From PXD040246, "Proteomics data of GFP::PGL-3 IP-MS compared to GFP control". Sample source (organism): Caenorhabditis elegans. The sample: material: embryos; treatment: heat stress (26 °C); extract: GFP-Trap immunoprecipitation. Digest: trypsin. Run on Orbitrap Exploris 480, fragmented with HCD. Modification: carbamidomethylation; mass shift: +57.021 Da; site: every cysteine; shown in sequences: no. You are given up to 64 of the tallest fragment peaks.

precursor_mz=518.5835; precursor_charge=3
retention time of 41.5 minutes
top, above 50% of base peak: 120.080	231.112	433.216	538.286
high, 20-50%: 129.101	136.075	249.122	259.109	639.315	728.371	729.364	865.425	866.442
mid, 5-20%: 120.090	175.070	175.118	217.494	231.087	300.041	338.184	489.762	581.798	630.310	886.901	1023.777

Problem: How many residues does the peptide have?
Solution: 12 residues in total.

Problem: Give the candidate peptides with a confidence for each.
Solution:
* EFDSPLHNYIYR	firm, 99%

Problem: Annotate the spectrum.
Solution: F immonium at 120.08 | Y immonium at 136.08 | y1 at 175.12 | a2 at 249.12 | b2-H2O at 259.11 | y2 at 338.18 | y6++ at 433.22 | y7++ at 489.76 | y8++ at 538.29 | y9++ at 581.80 | y10-H2O++ at 630.31 | y10++ at 639.32 | y5 at 728.37 | y6 at 865.43

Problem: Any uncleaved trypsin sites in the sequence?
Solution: No site was missed.

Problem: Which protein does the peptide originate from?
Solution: Germ layers disorganized gldi-3 (gldi-3, P46012), residues 236 to 247.

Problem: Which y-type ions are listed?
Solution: y1, y2, y5, y6, y7, y8, y9 and y10.